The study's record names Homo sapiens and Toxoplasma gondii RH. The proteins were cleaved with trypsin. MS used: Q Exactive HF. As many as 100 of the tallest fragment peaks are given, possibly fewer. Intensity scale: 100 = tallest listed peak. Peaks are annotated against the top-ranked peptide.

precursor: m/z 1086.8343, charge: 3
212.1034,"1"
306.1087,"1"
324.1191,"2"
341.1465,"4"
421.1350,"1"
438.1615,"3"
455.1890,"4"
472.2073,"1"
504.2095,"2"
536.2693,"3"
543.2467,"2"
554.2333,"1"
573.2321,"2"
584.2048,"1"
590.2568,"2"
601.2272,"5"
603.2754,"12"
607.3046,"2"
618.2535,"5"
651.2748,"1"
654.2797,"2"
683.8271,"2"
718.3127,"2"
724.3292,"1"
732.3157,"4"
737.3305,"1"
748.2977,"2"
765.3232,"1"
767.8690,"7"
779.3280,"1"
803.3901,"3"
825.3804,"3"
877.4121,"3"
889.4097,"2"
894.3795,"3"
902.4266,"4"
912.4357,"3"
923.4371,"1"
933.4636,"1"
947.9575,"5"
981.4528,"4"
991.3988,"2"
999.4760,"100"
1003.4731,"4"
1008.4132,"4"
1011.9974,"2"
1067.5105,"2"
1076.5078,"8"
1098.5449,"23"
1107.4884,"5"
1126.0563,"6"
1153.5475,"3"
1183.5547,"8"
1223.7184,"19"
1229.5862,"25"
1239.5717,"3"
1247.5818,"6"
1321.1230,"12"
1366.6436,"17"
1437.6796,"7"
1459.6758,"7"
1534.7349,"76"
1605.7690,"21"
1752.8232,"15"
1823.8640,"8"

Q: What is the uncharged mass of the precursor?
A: 3257.481 Da, which is the difference m/z − 1.00728 multiplied by 3.

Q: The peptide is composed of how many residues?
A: Peptide length = 29 residues.

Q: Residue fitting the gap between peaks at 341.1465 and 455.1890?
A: Between the peaks lies a gap of 114.0425, matching asparagine (N), for which the residue mass is 114.0429.

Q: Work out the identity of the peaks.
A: 603.2754 [y5]; 732.3157 [y6 +E]; 902.4266 [y8 +GI]; 999.4760 [y9 +P]; 1098.5449 [y10 +V]; 1229.5862 [y11 +M]; 1366.6436 [y12 +H]; 683.8271 [y12++]; 1437.6796 [y13 +A]; 1534.7349 [y14 +P]; 767.8690 [y14++]; 1605.7690 [y15 +A]; 803.3901 [y15++]; 1752.8232 [y16 +F]; 1823.8640 [y17 +A]; 912.4357 [y17++]; 947.9575 [y18++ +A]; 1011.9974 [y19++ +Q]; 1076.5078 [y20++ +E]; 1126.0563 [y21++ +V]; 1183.5547 [y22++ +D]; 1247.5818 [y23++ +Q]; 1321.1230 [y24++ +F]; 1459.6758 [y26++ +NY]; 212.1034 [b2 +NP]; 341.1465 [b3 +E]; 455.1890 [b4 +N]; 618.2535 [b5 +Y]; 765.3232 [b6 +F]; 1008.4132 [b8 +QD]; 1107.4884 [b9 +V]; 981.4528 [y9-H2O]; 1003.4731 [y19-NH3++]; 1067.5105 [y20-H2O++]; 324.1191 [b3-NH3]; 438.1615 [b4-NH3]; 601.2272 [b5-NH3]; 748.2977 [b6-NH3]; 590.2568 [a5]; 737.3305 [a6]; 472.2073 [int(QDVE)]; 504.2095 [int(PENY)]; 536.2693 [int(PAHMV)]; 651.2748 [int(PENYF)]

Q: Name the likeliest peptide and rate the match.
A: NPENYFQDVEQAAFAPAHMVPGIEPSEDR
Estimated confidence: 99%

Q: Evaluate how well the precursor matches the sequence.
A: From the calculated m/z, 1086.8314, an error of +2.7 ppm follows.